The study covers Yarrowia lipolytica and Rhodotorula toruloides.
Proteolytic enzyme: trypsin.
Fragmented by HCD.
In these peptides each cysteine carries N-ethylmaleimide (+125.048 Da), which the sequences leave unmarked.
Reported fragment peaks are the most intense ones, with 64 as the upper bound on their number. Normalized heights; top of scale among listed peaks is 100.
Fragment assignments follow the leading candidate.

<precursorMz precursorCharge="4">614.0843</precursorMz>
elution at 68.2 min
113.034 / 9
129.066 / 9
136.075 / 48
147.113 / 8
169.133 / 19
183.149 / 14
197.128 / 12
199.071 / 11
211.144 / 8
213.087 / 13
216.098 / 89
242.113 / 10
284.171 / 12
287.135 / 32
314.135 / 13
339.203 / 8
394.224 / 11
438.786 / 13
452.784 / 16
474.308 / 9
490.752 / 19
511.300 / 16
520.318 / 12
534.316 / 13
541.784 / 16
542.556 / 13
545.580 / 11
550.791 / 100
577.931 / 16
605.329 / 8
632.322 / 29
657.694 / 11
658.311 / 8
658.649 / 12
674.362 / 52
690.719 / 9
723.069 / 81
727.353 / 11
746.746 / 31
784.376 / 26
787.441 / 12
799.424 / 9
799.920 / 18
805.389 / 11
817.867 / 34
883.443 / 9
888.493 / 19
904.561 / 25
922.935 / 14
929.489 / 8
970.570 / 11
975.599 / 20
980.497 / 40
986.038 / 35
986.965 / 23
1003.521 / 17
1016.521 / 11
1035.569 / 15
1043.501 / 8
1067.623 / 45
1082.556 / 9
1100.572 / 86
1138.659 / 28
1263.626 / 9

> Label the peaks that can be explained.
immonium Y (136.075); y1 (147.113); int(PV-CO) (169.133); int(PL-CO) (183.149); int(PV) (197.128); b2-NH3 (199.071); int(PL) (211.144); int(DP) (213.087); b2 (216.098); y2 (284.171); b3 (287.135); int(PDT) (314.135); y6 2+ (394.224); y4 (511.300); y9-H2O 2+ (541.784); y18 4+ (542.556); y9 2+ (550.791); y10 2+ (632.322); y16 3+ (657.694); y5 (674.362); y17 3+ (690.719); y18 3+ (723.069); y19 3+ (746.746); y6 (787.441); y7 (888.493); y15 2+ (929.489); y16 2+ (986.038); y8 (1003.521); y17 2+ (1035.569); y9-H2O (1082.556); y9 (1100.572); y10 (1263.626)

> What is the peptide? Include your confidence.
{"TNAPVLIRDPLYPDTLYVQHK": "near certain, 99%"}